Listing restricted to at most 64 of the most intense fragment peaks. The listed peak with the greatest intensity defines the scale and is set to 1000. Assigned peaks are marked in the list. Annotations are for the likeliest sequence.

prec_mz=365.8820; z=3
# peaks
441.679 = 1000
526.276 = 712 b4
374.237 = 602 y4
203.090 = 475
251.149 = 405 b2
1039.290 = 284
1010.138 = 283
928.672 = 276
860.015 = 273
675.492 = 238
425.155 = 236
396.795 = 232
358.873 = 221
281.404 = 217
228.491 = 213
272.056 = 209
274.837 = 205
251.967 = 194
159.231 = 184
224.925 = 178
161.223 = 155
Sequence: LHFQPVGLGK
Reliability: 0.90
Modified residues: none
Formula: C52H82N14O12
Calculated monoisotopic mass: 1094.6237 Da
Precursor error: +0.5 ppm
Bond coverage: 3 of 9
From protein: Ribosomal protein L18e/L15 superfamily protein (MUB3.19, Q9FLF3)
Residues: 132-141
Organism: Arabidopsis thaliana

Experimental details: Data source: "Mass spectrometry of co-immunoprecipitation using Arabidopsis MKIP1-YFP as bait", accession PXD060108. The material is from Arabidopsis thaliana. Co-immunoprecipitation with anti-YFP beads coupled to shotgun proteomics was used to identify proteins bound to the plastid protein MKIP1 in Arabidopsis lines expressing MKIP1-YFP, with untransformed wild-type (Col-0) plants as controls. Three independent experiments with multiple replicate plants were analysed separately. Conditions of this sample: strain: Col-0; extract: anti-YFP co-immunoprecipitate. Digestion enzyme: trypsin. Instrument used: Q Exactive. These are deconvoluted peaks, so an ion of higher charge, the precursor included, can appear at its 1+ m/z.